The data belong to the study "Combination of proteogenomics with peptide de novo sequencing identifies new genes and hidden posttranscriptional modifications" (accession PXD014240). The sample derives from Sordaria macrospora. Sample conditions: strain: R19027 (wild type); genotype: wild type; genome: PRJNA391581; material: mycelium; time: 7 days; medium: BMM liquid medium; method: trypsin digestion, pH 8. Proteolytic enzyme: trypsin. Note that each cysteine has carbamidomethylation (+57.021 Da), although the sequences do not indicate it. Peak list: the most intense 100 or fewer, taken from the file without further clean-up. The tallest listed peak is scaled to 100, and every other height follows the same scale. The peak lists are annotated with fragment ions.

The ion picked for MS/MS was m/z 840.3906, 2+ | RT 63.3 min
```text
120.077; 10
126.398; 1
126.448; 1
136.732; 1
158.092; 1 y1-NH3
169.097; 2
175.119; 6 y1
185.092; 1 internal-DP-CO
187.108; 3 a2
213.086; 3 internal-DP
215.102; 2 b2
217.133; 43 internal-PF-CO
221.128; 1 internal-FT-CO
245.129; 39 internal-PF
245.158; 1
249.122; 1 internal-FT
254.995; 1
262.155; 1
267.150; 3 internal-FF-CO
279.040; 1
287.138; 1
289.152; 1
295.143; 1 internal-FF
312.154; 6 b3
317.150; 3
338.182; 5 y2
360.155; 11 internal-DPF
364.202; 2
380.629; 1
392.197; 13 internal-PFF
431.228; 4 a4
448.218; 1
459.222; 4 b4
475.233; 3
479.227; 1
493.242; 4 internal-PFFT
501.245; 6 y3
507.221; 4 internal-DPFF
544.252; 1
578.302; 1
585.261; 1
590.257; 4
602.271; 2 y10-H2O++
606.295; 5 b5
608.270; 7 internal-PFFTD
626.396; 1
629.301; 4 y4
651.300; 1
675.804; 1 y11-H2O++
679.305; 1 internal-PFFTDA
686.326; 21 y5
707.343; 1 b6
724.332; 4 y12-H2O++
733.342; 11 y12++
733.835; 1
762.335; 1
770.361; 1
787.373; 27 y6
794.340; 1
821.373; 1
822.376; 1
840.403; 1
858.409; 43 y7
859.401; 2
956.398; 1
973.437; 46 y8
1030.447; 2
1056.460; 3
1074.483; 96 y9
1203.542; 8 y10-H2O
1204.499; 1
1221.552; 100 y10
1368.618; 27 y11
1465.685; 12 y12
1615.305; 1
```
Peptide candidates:
1. VDPFFTDATGQYYR (99%)
Intensity explained: 91% | Cleavages seen: 12 of 13 | Protein match: alpha-1,3-glucan synthase (SMACR_05986, A0A8S8ZUS7) | Taxon: Sordaria macrospora | Order taken from the database: V1-D2